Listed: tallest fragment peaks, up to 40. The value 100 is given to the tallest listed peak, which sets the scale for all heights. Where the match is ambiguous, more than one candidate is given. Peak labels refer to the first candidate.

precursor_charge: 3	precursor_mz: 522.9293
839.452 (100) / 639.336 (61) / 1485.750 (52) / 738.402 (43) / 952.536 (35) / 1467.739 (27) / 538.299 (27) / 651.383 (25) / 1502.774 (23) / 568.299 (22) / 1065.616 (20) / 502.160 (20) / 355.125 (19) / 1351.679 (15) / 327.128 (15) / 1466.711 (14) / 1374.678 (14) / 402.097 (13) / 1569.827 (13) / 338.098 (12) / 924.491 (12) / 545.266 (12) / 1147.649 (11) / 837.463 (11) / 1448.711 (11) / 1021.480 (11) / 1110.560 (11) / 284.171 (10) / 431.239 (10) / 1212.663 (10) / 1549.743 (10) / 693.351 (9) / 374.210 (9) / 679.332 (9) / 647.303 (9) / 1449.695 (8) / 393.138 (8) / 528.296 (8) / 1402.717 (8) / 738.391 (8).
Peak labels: y2 +HK at 284.171, y3 +F at 431.239, y4 +H at 568.299, y5 +A at 639.336, y6 +V at 738.402, y7 +T at 839.452, y8 +I at 952.536, y9 +L at 1065.616, y10 +M(ox) at 1212.663, b3 +(pyro)-ENE at 355.125, b4 +M(ox) at 502.160, b3-NH3 at 338.098, a3 at 327.128, int M(ox)LI at 374.210
Leading candidate: (pyro)-ENEM(ox)LITVAHFHK [likely, 70%]
Neutral mass: 1565.766 Da

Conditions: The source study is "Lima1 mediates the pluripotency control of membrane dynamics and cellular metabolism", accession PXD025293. The sample was obtained from Mus musculus. Digestion of the proteins employed trypsin. Instrument = timsTOF Pro. Peaks come from MaxQuant's processed lists, in which most multiply charged fragments are given as 1+.